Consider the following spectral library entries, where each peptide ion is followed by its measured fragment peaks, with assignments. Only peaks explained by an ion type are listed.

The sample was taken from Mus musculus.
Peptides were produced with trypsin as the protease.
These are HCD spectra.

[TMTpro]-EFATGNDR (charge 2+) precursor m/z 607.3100
(158.092, 10) y1-NH3+
(175.119, 100) y1+
(273.119, 10) y2-NH3+
(290.146, 5) y2+
(305.214, 6) cleaved tag
(387.162, 6) y3-NH3+
(388.146, 4) int TGND
(406.262, 6) a1+
(434.257, 24) b1+
(444.183, 6) y4-NH3+
(461.209, 6) y4+
(545.232, 5) y5-NH3+
(562.259, 7) y5+
(581.326, 17) b2+
(598.304, 21) parent-H2O++
(598.798, 10) parent-NH3++
(624.367, 4) a3+
(633.295, 9) y6+
(652.362, 25) b3+
(753.410, 15) b4+
(780.363, 42) y7+
(810.431, 8) b5+
(924.475, 8) b6+
(1039.503, 45) b7+
Probability correct: 0.99

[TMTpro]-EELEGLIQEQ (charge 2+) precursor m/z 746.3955
(147.076, 34) y1+
(187.071, 2) int EG
(242.150, 9) int IQ
(258.108, 39) y2-H2O+
(276.119, 8) y2+
(300.155, 2) int LEG
(371.192, 4) int IQE
(386.167, 22) y3-H2O+
(387.151, 6) y3-NH3+
(404.177, 7) y3+
(434.257, 6) b1+
(517.262, 2) y4+
(535.305, 2) a2+
(563.299, 17) b2+
(648.391, 2) a3+
(658.374, 2) b3-H2O+
(676.383, 18) b3+
(777.433, 3) a4+
(805.426, 24) b4+
(834.451, 1) a5+
(844.435, 2) b5-H2O+
(862.447, 86) b5+
(947.536, 22) a6+
(957.521, 4) b6-H2O+
(975.531, 100) b6+
(1060.621, 3) a7+
(1070.604, 2) b7-H2O+
(1088.615, 44) b7+
(1188.677, 1) a8+
(1216.673, 13) b8+
(1345.716, 4) b9+
Probability correct: 0.99

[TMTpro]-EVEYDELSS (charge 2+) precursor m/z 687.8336
(136.075, 26) imm(Y)
(173.128, 2) int LS-CO
(175.071, 8) y2-H2O+
(193.082, 12) y2+
(201.123, 6) int LS
(215.139, 2) int EL-CO
(217.082, 2) int DE-CO
(225.123, 1) int EL-H2O
(227.066, 1) int DE-H2O
(229.118, 1) int VE
(243.134, 1) int EL
(245.077, 19) int DE
(251.102, 2) int YD-CO
(279.097, 18) int YD
(288.155, 2) y3-H2O+
(305.214, 1) cleaved tag
(306.166, 1) y3+
(390.129, 4) int EYD-H2O
(406.261, 2) a1+
(408.140, 7) int EYD
(434.257, 14) b1+
(505.331, 2) a2+
(533.325, 21) b2+
(634.373, 3) a3+
(644.357, 2) b3-H2O+
(662.367, 70) b3+
(678.822, 1) parent-H2O++
(797.435, 4) a4+
(807.421, 3) b4-H2O+
(825.430, 24) b4+
(922.447, 3) b5-H2O+
(940.457, 59) b5+
(1041.505, 10) a6+
(1051.489, 2) b6-H2O+
(1069.499, 100) b6+
(1154.587, 2) a7+
(1182.585, 9) b7+
Probability correct: 0.99

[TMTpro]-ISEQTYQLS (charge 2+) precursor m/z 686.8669
(136.076, 100) imm(Y)
(201.123, 2) y2-H2O+
(214.155, 5) int QL-CO
(219.134, 8) y2+
(237.123, 11) int TY-CO
(242.150, 4) int QL
(265.118, 6) int TY
(292.129, 19) int YQ
(305.214, 2) cleaved tag
(329.182, 8) y3-H2O+
(330.165, 2) y3-NH3+
(347.192, 3) y3+
(390.303, 3) a1+
(393.177, 5) int QTY
(418.298, 22) b1+
(487.320, 4) b2-H2O+
(505.330, 12) b2+
(606.378, 3) a3+
(616.363, 3) b3-H2O+
(634.375, 27) b3+
(734.436, 5) a4+
(744.419, 2) b4-H2O+
(762.431, 51) b4+
(835.484, 6) a5+
(845.468, 51) b5-H2O+
(846.458, 5) b5-NH3+
(863.478, 72) b5+
(998.547, 7) a6+
(1008.531, 11) b6-H2O+
(1026.542, 27) b6+
(1126.606, 3) a7+
(1154.600, 22) b7+
Probability correct: 0.99

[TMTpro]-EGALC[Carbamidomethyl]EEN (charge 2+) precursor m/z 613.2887
(231.097, 5) int EE-CO
(241.082, 13) int EE-H2O
(244.093, 26) y2-H2O+
(259.092, 12) int EE
(262.086, 7) int C[Carbamidomethyl]E-CO
(262.103, 6) y2+
(272.070, 3) int C[Carbamidomethyl]E-H2O
(274.122, 3) int LC[Carbamidomethyl]
(290.080, 20) int C[Carbamidomethyl]E
(305.214, 3) cleaved tag
(373.134, 3) y3-H2O+
(401.112, 4) int C[Carbamidomethyl]EE-H2O
(403.164, 3) int LC[Carbamidomethyl]E
(419.123, 12) int C[Carbamidomethyl]EE
(434.256, 13) b1+
(491.279, 12) b2+
(533.166, 3) y4-H2O+
(534.320, 13) a3+
(544.306, 3) b3-H2O+
(551.178, 3) y4+
(562.315, 86) b3+
(647.405, 11) a4+
(657.388, 3) b4-H2O+
(675.399, 100) b4+
(807.436, 14) a5+
(835.429, 40) b5+
(936.478, 7) a6+
(964.472, 39) b6+
(1065.520, 7) a7+
(1093.514, 19) b7+
Probability correct: 0.99